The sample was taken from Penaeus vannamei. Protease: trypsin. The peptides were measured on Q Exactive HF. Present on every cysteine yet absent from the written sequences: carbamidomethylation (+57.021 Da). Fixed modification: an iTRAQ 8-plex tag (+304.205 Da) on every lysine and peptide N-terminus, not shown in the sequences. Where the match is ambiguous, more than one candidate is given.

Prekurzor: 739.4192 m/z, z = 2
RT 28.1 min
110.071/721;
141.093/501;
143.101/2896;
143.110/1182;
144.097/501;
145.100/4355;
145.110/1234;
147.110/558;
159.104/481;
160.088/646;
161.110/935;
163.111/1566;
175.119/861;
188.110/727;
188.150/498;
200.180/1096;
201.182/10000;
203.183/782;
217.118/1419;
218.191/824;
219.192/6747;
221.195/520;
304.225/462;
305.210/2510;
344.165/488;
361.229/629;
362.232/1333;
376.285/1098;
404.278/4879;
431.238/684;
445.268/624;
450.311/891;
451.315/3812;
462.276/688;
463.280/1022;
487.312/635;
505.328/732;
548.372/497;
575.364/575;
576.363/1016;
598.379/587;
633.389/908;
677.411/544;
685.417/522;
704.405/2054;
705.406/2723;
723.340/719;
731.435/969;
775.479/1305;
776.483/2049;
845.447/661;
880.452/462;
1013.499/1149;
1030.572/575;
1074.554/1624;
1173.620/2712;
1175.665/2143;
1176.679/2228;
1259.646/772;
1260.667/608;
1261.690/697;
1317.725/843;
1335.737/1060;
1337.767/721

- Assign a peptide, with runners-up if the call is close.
  VTQCSFK
ID confidence: 0.99

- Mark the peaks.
  intact tag (305.210), a_1 (376.285), b_1 (404.278), y_1 (451.315), b_2-H2O (487.312), b_2 (505.328), y_2 (598.379), b_3 (633.389), y_3 (685.417), y_4 (845.447), b_5 (880.452), y_6 (1074.554)

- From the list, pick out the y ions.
  y1, y2, y3, y4 and y6.

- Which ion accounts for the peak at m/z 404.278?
  The peak at m/z 404.278 is assigned to b_1, which represents the first residue (V), charge 1+.

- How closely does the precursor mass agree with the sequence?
  Using the theoretical m/z of 739.4183, one obtains an error of +1.2 ppm.